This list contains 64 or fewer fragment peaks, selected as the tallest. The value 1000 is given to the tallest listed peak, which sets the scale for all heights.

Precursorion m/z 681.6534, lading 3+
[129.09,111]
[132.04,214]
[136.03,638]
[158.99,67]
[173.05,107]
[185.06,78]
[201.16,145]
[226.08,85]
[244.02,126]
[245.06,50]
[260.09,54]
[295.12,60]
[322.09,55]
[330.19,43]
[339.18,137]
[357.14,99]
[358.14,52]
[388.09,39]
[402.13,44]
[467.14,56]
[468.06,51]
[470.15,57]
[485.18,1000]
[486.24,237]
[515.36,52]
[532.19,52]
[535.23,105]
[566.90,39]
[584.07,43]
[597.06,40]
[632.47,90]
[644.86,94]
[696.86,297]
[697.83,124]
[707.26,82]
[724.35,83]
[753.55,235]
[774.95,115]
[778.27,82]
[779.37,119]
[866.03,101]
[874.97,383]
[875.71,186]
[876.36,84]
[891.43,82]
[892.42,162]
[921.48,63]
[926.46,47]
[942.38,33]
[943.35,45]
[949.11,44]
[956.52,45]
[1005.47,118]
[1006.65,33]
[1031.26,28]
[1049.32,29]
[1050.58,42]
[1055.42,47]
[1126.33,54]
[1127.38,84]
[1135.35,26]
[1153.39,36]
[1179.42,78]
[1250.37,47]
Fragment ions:
- 132.04: y1 +L
- 295.12: y2 +Y
- 201.16: b2 +SL
- 357.14: b7²⁺
- 926.46: b9 +DV
- 1055.42: b10 +E
- 1126.33: b11 +A
- 632.47: b12²⁺ +H
- 696.86: b13²⁺ +E
- 753.55: b14²⁺ +L
- 874.97: b16²⁺ +WG
- 956.52: b17²⁺ +Y
- 866.03: b16-H2O²⁺
- 173.05: a2
- 136.03: imm. Y
- 158.99: imm. W
Top hit: SLTTGHDDVEAHELWGYL - 99%
Calculated mass: 2041.9381 Da; Cleavages seen: 10 of 17; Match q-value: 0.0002; From protein: Starch-binding domain-containing protein 1 (XELAEV_18005855mg, A0A974E027); Species: Xenopus laevis

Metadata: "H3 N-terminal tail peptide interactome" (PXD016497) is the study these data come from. Sample species: Xenopus laevis. Digestion was done with trypsin. The instrument in this experiment was Orbitrap Fusion; ions were fragmented by HCD. Fragment tolerance: 0.5 m/z.